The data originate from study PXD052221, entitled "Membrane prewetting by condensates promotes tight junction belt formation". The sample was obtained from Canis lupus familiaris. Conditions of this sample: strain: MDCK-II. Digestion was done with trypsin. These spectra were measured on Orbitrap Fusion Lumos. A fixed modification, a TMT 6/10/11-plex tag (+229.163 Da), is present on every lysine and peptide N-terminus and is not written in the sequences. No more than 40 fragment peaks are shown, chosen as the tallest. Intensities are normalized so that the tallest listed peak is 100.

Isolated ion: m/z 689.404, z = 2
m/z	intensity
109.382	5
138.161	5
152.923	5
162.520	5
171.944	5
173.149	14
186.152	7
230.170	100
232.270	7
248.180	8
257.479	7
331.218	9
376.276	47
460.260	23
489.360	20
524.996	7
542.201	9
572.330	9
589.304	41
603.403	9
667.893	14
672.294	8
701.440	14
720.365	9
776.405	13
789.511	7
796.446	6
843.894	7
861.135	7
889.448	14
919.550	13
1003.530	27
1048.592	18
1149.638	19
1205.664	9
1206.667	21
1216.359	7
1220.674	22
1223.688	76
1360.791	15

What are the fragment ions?
376.276 y1+; 489.360 y2+; 603.403 y3+; 789.511 y5+; 331.218 b1+; 460.260 b2+; 589.304 b3+; 889.448 b6+; 230.170 intact tag

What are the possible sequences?
TEEVSNLK
Posterior probability: 99%

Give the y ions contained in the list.
y1, y2, y3 and y5.

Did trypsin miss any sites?
None were missed.

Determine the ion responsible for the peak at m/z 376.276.
m/z 376.276: y1+, the last residue (K), charge 1+.